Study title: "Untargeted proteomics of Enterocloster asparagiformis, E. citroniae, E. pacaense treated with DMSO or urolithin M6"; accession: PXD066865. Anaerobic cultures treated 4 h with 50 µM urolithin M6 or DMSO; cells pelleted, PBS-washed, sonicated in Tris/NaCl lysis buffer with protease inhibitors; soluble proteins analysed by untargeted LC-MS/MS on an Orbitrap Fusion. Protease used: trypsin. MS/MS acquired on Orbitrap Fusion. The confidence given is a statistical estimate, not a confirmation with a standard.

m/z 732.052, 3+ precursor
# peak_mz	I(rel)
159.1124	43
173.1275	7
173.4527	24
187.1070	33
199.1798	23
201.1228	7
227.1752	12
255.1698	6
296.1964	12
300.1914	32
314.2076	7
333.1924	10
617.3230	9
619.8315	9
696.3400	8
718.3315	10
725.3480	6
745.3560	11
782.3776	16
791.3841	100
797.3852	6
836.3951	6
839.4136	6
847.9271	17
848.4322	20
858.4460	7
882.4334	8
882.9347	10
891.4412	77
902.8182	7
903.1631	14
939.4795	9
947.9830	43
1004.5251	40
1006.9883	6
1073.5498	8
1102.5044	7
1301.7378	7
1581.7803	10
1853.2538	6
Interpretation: SVLLSIPYTFANRDHFWK (prob. 90%)
Calculated mass: 2193.1371 Da
Intensity explained: 77%
Cleavages seen: 7 of 17
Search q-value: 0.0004
Protein match: TRAP transporter substrate-binding protein (WMQ36_03985, A0ABV1D3F5)
Organism: Enterocloster hominis
Order taken from the database: S1-V2, P7-D14, H15-F16, W17-K18
What each peak is: y(12)^2 (791.3841), y(14)^2 (891.4412), y(15)^2 (947.9830), a(2) (159.1124), y(16)^2 (1004.5251), b(2) (187.1070), b(3) (300.1914), LL-28 internal (199.1798), y(13)^2 isotope (848.4322), y(13)^2 (847.9271), y(12)-18^2 (782.3776), LL internal (227.1752), LLS-18 internal (296.1964), y(14)-17^2 (882.9347), y(2) (333.1924), y(4) (617.3230), y(15)-17^2 (939.4795), y(14)-18^2 (882.4334), LS internal (201.1228), LLS internal (314.2076), LS-28 internal (173.1275), y(13)-17^2 (839.4136)